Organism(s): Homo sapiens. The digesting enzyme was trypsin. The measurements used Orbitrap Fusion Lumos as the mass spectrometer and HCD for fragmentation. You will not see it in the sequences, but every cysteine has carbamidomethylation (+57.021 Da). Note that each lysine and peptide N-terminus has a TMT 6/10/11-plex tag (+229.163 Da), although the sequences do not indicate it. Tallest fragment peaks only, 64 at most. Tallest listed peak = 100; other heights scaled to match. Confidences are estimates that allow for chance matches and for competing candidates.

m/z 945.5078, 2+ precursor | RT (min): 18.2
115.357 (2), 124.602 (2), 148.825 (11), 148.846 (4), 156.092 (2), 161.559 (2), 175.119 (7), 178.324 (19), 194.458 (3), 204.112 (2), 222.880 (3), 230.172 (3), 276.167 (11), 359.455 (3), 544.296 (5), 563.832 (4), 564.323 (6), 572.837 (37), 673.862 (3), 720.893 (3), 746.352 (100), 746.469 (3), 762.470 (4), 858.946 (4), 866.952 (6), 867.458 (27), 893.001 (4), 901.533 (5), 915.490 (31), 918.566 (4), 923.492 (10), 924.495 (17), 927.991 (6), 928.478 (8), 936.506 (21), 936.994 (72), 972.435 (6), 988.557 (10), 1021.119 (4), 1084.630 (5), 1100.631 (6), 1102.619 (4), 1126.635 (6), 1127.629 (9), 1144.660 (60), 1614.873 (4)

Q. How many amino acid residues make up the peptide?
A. A total of 12 residues.

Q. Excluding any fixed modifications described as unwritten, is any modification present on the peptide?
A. The answer is no.

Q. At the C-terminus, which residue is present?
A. R, that is, arginine.

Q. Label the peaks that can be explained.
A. y1 175.119, y2 276.167, y4 762.470, y5 918.566, y7 1144.660, y7++ 572.837, y9++ 673.862, b3 544.296, b5 746.352, b7 972.435, b10 1614.873, y5-NH3 901.533, y7-H2O 1126.635, y7-NH3 1127.629, y7-H2O++ 563.832, y7-NH3++ 564.323, parent-H2O++ 936.506, parent-NH3++ 936.994, whole tag 230.172

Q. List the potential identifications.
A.
  QGESDPERKETR - high, 99%